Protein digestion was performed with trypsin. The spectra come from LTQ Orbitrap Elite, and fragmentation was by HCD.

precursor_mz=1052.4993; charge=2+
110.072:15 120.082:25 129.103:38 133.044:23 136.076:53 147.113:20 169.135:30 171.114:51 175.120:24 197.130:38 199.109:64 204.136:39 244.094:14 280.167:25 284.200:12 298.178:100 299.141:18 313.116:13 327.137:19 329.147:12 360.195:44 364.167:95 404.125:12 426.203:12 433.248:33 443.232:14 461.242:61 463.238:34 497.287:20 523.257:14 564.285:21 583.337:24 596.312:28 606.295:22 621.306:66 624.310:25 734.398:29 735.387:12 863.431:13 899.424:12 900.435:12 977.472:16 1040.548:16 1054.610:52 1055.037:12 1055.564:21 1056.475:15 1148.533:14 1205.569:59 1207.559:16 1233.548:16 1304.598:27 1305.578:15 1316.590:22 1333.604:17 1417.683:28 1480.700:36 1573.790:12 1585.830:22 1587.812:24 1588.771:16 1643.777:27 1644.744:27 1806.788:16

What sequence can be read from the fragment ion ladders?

The precursor m/z of 1052.4993 at charge 2+ translates to a neutral mass of 2102.984 Da.

From a start of water plus a proton (19.018), the y ions read from the C-terminal end:
y1 147.113: +128.095 = K
y2 204.136: +57.023 = G
y3 364.167: +160.031 = C(+57.02)
y4 463.238: +99.071 = V
y5 564.285: +101.047 = T
y6 621.306: +57.021 = G
y7 734.398: +113.092 = L/I
y8 863.431: +129.033 = E
y9 977.472: +114.041 = N
y11 1148.533: +171.061 = a gap consistent with G + N
y12 1205.569: +57.036 = G
y14 1480.700: +275.131 = a gap consistent with F + Q, or K + M(+15.99)
y15 1643.777: +163.077 = Y
Last y ion to MH+: 460.21 = a gap of unknown composition

b series, read from the N-terminus, beginning at a proton (1.007):
b2 199.109: +198.102 = a gap consistent with P + T
b3 298.178: +99.069 = V
b4 461.242: +163.064 = Y
b5 624.310: +163.068 = Y
b7 899.424: +275.114 = a gap consistent with F + Q, or K + M(+15.99)

Putting the steps together: [198.102]VYY[275.114]G[171.061]NELGTVC[Carbamidomethyl]GK. This is not a full sequence. Any L could be I.

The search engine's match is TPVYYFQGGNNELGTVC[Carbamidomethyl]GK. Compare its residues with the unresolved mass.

The gap of 198.102 is TP, calculated 198.100.
The gap of 275.114 is FQ, calculated 275.127.
The gap of 171.061 is GN, calculated 171.064.
The whole peptide comes to 2102.973 Da, against 2102.984 measured.

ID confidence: 0.99
Annotated peaks: y1 147.113, y2 204.136, y3 364.167, y4 463.238, y5 564.285, y6 621.306, y7 734.398, y8 863.431, y9 977.472, y11 1148.533, y12 1205.569, y13 1333.604, y14 1480.700, y15 1643.777, y16 1806.788, b2 199.109, b3 298.178, b4 461.242, b5 624.310, b7 899.424, y1-18 129.103, y13-17 1316.590, b3-18 280.167, b4-18 443.232, b5-18 606.295, a2 171.114, a4 433.248, a5 596.312, int PV-28 169.135, int PV 197.130, int NE 244.094, int YY-28 299.141, int YY 327.137, int PVY 360.195, int VYY 426.203, int PVYY 523.257, immonium F 120.082, immonium C(cam) 133.044, immonium Y 136.076, b7 M+1 900.435